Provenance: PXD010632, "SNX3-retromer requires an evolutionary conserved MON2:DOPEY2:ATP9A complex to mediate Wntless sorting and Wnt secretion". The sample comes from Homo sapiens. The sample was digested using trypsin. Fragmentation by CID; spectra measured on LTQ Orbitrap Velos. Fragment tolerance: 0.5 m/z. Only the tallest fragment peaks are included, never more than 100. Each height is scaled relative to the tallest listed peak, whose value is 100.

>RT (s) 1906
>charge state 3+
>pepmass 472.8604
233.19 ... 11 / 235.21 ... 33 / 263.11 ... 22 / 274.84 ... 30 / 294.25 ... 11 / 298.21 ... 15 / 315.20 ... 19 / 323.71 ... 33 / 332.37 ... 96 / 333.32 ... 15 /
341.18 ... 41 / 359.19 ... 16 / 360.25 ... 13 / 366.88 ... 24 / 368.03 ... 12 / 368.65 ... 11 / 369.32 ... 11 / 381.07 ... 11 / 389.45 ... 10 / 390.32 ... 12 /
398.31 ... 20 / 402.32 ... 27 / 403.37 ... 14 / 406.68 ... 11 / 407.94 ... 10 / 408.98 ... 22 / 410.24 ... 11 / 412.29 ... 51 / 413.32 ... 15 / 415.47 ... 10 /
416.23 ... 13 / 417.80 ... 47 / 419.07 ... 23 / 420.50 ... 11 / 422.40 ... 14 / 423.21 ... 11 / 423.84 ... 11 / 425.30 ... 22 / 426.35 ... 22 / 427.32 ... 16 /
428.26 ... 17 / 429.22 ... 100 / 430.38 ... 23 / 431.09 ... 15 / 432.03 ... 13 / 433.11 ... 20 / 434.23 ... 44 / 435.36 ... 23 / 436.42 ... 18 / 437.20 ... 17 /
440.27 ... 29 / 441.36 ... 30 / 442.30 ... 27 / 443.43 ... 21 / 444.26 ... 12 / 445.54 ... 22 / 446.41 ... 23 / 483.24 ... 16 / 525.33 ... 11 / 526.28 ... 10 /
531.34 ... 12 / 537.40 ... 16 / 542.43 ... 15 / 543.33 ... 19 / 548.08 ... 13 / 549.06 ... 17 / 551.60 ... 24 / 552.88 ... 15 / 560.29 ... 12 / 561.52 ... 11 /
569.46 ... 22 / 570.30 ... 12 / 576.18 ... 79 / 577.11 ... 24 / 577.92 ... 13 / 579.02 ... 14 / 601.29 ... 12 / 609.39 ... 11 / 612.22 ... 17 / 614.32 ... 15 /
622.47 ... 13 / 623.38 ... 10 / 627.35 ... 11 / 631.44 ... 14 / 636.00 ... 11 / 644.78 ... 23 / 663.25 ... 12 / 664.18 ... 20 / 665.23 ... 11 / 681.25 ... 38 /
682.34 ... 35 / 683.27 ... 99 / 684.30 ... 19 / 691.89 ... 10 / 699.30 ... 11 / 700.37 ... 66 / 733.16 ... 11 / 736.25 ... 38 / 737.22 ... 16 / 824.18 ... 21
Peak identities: y2 or b2 = 315.20, b5++ = 341.18, y3 = 429.22, y3 isotope = 430.38, y7++ = 483.24, y4 = 576.18, y4 isotope = 577.11, y9++ = 644.78, b5 = 681.25, y5 = 736.25, y5 isotope = 737.22
Call: QWHNDC[Carbamidomethyl]FNC[Carbamidomethyl]K[Label:13C(6)15N(2)], firm, 99%
Modifications: carbamidomethylation on C6, carbamidomethylation on C9 and a heavy SILAC label on K10
Elemental formula: C53[13C]6H81N17[15N]2O18S2
Mass error: +0.2 ppm
Cleavages seen: 5 of 9
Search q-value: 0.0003
Protein match: Four and a half LIM domains protein 2 (FHL2, Q14192)
Location: 243-252
Protein's organism: Homo sapiens
Observed mass: 1415.559 Da